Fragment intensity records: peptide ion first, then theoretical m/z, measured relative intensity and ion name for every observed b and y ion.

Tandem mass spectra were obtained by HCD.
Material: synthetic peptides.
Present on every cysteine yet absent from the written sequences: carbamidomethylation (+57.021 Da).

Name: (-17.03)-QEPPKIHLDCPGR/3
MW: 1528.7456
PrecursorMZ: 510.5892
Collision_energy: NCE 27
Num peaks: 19
241.082 21 b2
329.193 13 y3
338.135 8 b3
359.171 11 y6^2+
407.216 21 b7^2+
427.701 11 y7^2+
463.758 5 b8^2+
484.243 8 y8^2+
489.224 26 y4
521.272 24 b9^2+
548.290 16 y9^2+
596.816 95 y10^2+
604.251 37 y5
645.343 100 y11^2+
676.366 3 b6
717.335 21 y6
813.425 21 b7
854.394 5 y7
967.478 3 y8

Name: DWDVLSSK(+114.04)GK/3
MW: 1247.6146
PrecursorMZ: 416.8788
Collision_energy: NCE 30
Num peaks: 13
147.113 6 y1
204.134 22 y2
267.156 3 y4^2+
302.114 75 b2
310.672 4 y5^2+
367.214 3 y6^2+
417.140 100 b3
446.272 29 y3
516.209 17 b4
533.304 46 y4
620.336 96 y5
629.293 3 b5
733.420 36 y6

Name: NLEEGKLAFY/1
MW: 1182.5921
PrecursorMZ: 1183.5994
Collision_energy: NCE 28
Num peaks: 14
228.134 25 b2
329.150 2 y2
357.177 18 b3
486.219 28 b4
543.241 17 b5
641.366 14 y5
671.336 35 b6
698.387 24 y6
784.420 100 b7
827.430 23 y7
855.457 92 b8
956.472 10 y8
1002.525 60 b9
1069.556 3 y9

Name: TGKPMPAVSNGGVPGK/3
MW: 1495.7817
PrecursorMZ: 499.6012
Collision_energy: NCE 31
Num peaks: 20
147.113 10 y1
159.076 3 b2
204.134 10 y2
287.171 3 b3
301.187 100 y3
306.662 8 b6^2+
342.181 10 b7^2+
358.190 2 y8^2+
400.255 1 y4
457.277 4 y5
514.298 19 y6
515.265 15 b5
612.317 1 b6
628.341 14 y7
683.354 54 b7
715.373 30 y8
782.423 11 b8
814.442 5 y9
869.455 3 b9
982.532 1 y11